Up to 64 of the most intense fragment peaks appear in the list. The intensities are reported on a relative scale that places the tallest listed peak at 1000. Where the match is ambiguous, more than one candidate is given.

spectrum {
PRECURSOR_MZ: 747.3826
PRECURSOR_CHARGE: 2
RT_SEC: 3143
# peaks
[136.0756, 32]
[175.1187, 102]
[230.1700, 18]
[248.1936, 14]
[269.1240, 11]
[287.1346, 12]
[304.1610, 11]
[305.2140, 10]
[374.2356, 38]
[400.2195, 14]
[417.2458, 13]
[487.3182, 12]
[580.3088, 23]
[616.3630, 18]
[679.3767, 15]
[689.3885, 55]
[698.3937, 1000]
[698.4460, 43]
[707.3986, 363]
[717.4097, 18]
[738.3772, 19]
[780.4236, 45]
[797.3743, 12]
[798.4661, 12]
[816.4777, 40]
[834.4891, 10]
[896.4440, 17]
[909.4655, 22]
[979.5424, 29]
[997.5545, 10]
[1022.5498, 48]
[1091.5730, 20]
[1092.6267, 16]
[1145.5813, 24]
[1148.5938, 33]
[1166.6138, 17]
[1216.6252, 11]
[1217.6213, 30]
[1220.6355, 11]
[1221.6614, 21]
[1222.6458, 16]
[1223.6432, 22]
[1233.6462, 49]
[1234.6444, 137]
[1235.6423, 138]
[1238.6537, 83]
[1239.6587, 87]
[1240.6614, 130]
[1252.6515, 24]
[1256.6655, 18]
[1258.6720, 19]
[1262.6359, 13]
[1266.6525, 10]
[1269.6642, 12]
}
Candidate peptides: {"[TMTpro]-S[Phospho]LETVYLER": "99%"}
Mods: a TMTpro tag on the N-terminus and phosphorylation on S1 | Chemical formula: C57[13C]7H106N13[15N]2O23P | Monoisotopic mass: 1492.7499 Da | Share of listed intensity explained: 51% | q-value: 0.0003 | Observed mass: 1492.751 Da
Matched peaks:
698.3937  p-H3PO4^2
175.1187  y(1)
1022.5498  y(8)
780.4236  y(6)
816.4777  b(5)-H3PO4
136.0756  Imm-Y
979.5424  b(6)-H3PO4
580.3088  y(4)
909.4655  y(7)
1221.6614  b(8)-H3PO4
738.3772  p-H2O^2
616.3630  b(3)-H3PO4
717.4097  b(4)-H3PO4
896.4440  b(5)-H2O
1092.6267  b(7)-H3PO4
679.3767  y(5)
400.2195  y(3)-NH3
417.2458  y(3)
287.1346  y(2)-NH3
797.3743  b(4)-H2O
487.3182  b(2)-H3PO4
304.1610  y(2)
305.2140  cleaved tag

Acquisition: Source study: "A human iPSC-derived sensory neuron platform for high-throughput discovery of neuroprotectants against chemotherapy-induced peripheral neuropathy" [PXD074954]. Organism of origin: Homo sapiens. Conditions of this sample: run type: fraction series; extract: Fe-NTA phosphopeptide enrichment; fraction: 9. The proteins underwent trypsin digestion. Instrument: Orbitrap Ascend, HCD.